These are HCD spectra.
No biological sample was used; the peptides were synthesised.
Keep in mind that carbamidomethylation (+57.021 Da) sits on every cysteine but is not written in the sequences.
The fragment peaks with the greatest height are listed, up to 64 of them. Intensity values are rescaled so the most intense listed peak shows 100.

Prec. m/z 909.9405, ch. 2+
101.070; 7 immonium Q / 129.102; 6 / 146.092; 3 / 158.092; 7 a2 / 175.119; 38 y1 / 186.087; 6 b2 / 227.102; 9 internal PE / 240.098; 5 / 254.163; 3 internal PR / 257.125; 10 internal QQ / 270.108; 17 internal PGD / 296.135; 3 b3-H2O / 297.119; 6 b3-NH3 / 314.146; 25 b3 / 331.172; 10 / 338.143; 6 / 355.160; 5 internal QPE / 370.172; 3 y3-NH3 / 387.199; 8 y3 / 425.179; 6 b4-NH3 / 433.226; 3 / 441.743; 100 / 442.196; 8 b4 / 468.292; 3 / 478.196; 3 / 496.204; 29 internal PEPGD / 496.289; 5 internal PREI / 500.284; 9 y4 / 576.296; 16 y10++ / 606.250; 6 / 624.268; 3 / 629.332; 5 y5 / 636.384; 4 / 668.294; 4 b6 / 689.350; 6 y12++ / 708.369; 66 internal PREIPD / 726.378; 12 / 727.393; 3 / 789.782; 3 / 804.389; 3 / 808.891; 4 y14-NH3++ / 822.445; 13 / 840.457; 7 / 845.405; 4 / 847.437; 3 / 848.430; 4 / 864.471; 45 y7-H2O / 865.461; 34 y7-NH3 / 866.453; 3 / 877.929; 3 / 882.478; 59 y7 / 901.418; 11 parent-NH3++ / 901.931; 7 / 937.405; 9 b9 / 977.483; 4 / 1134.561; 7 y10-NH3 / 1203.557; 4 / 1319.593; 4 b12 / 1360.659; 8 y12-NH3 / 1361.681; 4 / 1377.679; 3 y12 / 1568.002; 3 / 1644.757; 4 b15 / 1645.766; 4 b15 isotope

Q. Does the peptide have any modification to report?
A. No reportable modification.

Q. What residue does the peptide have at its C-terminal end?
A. R, that is, arginine.

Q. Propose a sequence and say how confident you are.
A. NAQQPEPGDPREIPDR
Probability: 99%
Competing matches: n/a

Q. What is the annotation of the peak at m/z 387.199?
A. The peak at m/z 387.199 comes from y3, that is, the last 3 residues (PDR), charge 1+.

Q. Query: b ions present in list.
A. b2, b3, b4, b6, b9, b12 and b15.

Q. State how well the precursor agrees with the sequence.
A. By calculation the m/z is 909.9401, which means an error of +0.4 ppm.